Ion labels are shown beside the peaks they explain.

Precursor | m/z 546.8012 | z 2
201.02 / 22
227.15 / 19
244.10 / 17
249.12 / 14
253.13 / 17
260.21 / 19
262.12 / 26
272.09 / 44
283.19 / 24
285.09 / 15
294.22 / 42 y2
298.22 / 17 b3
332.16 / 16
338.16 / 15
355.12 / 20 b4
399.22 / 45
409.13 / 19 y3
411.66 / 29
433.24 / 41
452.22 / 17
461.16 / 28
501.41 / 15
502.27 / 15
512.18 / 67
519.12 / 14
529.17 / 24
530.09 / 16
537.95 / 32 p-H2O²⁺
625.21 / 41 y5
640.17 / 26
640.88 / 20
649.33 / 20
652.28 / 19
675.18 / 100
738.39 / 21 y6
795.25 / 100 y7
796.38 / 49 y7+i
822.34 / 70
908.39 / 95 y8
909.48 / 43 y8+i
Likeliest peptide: AILGLSEDFK (confidence 99%)
Elemental formula: C50H81N11O16 | Error: +1.4 ppm | Explained intensity: 37% | Organism: Bacillus subtilis

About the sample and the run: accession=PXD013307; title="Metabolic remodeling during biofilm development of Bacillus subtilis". Organism of origin: Bacillus subtilis subsp. subtilis NCIB 3610 = ATCC 6051 = DSM 10. Digestion protease: trypsin. The data were collected using HCD fragmentation. The fragment scans are low resolution (about ±0.5 m/z).